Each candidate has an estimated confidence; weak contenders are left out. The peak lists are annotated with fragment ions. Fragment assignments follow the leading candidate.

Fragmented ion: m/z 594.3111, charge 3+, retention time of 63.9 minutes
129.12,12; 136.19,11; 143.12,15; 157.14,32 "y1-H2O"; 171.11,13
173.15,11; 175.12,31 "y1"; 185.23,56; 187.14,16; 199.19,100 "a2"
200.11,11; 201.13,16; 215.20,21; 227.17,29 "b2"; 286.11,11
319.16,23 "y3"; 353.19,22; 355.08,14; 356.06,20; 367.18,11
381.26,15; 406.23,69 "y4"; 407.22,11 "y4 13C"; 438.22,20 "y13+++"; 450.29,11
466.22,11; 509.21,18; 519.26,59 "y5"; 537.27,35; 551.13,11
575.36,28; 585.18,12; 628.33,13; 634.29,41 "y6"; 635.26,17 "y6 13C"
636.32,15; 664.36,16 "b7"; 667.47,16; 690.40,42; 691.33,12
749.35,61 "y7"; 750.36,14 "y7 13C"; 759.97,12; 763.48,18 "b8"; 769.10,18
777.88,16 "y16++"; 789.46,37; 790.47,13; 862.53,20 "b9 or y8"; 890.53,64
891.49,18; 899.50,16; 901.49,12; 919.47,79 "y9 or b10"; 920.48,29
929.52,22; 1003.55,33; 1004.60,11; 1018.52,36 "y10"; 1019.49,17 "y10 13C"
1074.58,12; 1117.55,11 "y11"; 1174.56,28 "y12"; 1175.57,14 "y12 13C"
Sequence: LLADGHGVVGLDDLSSGR
Probability correct: 99%
Modified residues: none
Formula: C75H125N23O27
Error: -0.0 ppm
Source protein: UDP-glucose 4-epimerase (MSMEG_6142, A0R5C5)
Protein positions: 20-37
Taxon: Mycolicibacterium smegmatis
Observed mass: 1779.911 Da
Order not shown by the fragments: A3-G5, V9-L11, S16-G17

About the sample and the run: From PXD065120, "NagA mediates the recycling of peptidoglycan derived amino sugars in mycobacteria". Material from Mycolicibacterium smegmatis was analysed. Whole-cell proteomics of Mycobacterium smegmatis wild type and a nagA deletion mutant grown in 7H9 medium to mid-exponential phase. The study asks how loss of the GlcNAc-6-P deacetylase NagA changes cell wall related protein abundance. Conditions of this sample: material: whole cells; medium: Middlebrook 7H9; time: mid-exponential phase (OD600 0.8); genotype: wild type. Enzyme: trypsin. The experiment used Orbitrap Fusion as its mass spectrometer. MS2 resolution: low (0.5 m/z tolerance).